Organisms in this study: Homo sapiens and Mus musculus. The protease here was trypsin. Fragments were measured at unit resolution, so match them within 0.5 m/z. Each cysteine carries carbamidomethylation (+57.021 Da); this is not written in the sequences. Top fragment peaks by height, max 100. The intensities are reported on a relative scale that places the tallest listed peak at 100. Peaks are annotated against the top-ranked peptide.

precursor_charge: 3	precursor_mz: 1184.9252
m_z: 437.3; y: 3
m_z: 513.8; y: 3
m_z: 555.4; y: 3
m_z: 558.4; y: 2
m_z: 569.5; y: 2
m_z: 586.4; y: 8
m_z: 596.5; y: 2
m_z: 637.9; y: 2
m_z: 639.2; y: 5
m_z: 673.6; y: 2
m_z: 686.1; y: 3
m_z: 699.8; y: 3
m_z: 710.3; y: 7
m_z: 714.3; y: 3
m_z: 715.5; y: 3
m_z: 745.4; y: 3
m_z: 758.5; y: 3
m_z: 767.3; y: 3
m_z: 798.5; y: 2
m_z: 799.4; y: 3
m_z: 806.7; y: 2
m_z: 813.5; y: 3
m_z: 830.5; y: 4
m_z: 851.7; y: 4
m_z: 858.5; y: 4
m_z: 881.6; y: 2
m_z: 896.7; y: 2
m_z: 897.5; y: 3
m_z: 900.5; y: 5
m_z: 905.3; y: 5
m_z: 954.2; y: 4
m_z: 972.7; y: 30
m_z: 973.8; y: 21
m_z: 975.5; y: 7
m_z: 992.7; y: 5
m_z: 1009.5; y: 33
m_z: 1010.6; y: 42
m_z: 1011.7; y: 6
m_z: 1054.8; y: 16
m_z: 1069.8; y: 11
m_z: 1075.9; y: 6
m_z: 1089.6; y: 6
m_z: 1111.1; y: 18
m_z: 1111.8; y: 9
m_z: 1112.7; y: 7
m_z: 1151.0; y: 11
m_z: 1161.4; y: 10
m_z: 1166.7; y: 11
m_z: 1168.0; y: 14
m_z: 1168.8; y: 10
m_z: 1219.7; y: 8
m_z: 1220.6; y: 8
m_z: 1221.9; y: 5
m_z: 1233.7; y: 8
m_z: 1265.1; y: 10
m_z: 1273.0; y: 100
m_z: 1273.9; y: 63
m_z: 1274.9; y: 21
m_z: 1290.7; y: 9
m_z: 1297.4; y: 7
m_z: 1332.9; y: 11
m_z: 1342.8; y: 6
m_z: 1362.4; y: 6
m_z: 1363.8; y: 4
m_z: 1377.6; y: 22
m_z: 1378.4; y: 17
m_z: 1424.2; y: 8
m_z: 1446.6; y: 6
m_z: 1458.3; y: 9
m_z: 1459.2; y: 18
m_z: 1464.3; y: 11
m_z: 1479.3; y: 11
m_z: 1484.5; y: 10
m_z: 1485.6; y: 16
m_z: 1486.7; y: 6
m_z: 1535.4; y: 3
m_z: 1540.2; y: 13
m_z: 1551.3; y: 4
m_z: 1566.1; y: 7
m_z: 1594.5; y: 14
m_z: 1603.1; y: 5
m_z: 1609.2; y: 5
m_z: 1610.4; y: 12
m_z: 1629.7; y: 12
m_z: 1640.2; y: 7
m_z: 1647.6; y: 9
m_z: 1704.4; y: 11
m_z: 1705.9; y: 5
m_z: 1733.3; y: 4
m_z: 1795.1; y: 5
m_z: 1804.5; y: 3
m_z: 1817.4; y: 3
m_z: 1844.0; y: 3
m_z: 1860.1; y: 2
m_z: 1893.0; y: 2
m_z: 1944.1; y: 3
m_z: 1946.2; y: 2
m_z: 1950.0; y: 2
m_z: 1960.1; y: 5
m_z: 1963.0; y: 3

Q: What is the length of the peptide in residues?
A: Residue count: 28.

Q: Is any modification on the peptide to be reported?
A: Modifications to report: none.

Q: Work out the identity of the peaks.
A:
* 1273.0 = y20 2+
* 1009.5 = b8
* 972.7 = y15 2+
* 1377.6 = y22 2+
* 1111.1 = y17 2+
* 1168.0 = y18 2+
* 1594.5 = y25-H2O 2+
* 1332.9 = b11
* 1484.5 = b24 2+
* 1290.7 = b21 2+
* 1647.6 = b26 2+
* 1233.7 = y9
* 1219.7 = b10
* 586.4 = y4
* 1566.1 = b25 2+
* 1089.6 = b9-NH3
* 992.7 = b8-NH3
* 813.5 = y6
* 1944.1 = y15
* 799.4 = b6
* 896.7 = b7
* 569.5 = y4-NH3

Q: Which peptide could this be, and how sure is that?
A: ALYQYCPIPIINYPQLENELFCNIYYLK [99%]